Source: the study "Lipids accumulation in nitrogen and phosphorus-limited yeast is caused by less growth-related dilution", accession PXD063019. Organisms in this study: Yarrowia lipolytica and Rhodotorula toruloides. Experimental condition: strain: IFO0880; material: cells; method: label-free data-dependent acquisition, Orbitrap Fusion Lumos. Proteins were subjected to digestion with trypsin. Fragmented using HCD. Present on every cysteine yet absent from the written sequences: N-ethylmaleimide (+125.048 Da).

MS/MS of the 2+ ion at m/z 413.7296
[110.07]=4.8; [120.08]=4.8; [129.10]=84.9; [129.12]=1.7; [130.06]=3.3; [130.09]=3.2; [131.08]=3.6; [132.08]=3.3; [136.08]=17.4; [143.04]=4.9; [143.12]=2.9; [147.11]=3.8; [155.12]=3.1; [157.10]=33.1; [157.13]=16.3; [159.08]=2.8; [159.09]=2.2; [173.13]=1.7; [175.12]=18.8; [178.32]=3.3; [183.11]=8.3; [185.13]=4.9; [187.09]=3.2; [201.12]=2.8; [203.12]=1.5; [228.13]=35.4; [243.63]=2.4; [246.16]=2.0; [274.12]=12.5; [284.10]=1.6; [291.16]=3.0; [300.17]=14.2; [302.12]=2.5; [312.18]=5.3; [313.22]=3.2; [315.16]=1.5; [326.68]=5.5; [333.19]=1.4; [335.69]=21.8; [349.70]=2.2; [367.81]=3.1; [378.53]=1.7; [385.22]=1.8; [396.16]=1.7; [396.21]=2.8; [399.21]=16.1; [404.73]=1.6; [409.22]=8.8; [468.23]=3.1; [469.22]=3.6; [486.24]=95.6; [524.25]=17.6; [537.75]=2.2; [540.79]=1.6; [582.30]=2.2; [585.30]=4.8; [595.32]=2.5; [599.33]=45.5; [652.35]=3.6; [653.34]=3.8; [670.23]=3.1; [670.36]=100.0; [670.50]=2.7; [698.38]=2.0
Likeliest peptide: GVALSSHR (confident, 99%)
Modifications: none | Precursor mass error: -1.3 ppm | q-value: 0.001 | Measured neutral mass: 825.445 Da
Annotated peaks: 110.07 -> imm(H); 129.10 -> a2; 157.10 -> b2; 157.13 -> int AL-CO; 173.13 -> int LS-CO; 175.12 -> y1; 183.11 -> int LS-H2O; 185.13 -> int AL; 201.12 -> int LS; 228.13 -> b3; 243.63 -> y4²⁺; 291.16 -> y5-H2O²⁺; 300.17 -> y5²⁺; 312.18 -> y2; 335.69 -> y6²⁺; 385.22 -> y7²⁺; 399.21 -> y3; 404.73 -> p-H2O²⁺; 468.23 -> y4-H2O; 469.22 -> y4-NH3; 486.24 -> y4; 582.30 -> y5-NH3; 599.33 -> y5; 653.34 -> y6-NH3; 670.36 -> y6